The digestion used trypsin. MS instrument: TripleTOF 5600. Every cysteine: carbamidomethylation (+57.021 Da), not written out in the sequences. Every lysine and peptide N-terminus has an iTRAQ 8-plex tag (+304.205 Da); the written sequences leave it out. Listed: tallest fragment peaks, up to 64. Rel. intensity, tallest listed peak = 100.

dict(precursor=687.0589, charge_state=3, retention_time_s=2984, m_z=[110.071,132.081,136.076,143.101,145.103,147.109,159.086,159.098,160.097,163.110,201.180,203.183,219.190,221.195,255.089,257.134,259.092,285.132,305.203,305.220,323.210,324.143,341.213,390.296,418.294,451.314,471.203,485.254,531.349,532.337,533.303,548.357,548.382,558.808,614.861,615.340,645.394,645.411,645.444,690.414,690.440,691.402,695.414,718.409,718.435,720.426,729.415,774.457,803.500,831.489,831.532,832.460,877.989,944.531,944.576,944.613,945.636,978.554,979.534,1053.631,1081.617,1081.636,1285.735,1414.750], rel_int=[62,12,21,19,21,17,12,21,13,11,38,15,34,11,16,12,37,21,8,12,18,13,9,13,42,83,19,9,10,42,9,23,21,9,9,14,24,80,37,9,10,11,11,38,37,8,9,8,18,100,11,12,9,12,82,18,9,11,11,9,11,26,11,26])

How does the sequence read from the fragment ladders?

Precursor record: m/z 687.0589 | charge 3+ | neutral mass 2058.155 Da.

The y-ion series, read from the C-terminus, with a start of 19.018 (water plus a proton):
y1 451.314: +432.296 = K(+304.21)
y2 548.357: +97.043 = P
y3 645.411: +97.054 = P
y4 774.457: +129.046 = E
y6 978.554: +204.097 = a mass that would fit F + G
Remainder from the last y ion to MH+: 1080.61 = residues left unassigned

b series (read from the N-terminus; start 1.007, a proton):
b1 418.294: +417.287 = L/I with the terminal +304.21
b2 532.337: +114.043 = N
b3 718.409: +186.072 = W
b4 831.489: +113.080 = L/I
b5 944.576: +113.087 = L/I
b6 1081.636: +137.060 = H
b8 1285.735: +204.099 = a mass that would fit F + G

What the steps support is LNWLLH<gap 204.099>EPPK; they leave the rest open. Leu and Ile weigh the same, so both are written L.

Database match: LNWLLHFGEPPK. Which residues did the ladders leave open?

204.099 Da is FG, whose residues add up to 204.090.
Total: 2058.188 Da calculated, 2058.155 Da from the precursor.

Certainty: near certain, 99%
Fragment matches: 110.071: imm. H; 285.132: internal HF; 323.210: y3²⁺; 390.296: a1; 418.294: b1; 451.314: y1; 531.349: y2-NH3; 532.337: b2; 548.357: y2; 614.861: b7²⁺; 645.411: y3; 690.414: a3; 718.409: b3; 774.457: y4; 803.500: a4; 831.489: b4; 944.576: b5; 978.554: y6; 1081.636: b6; 1285.735: b8; 1414.750: b9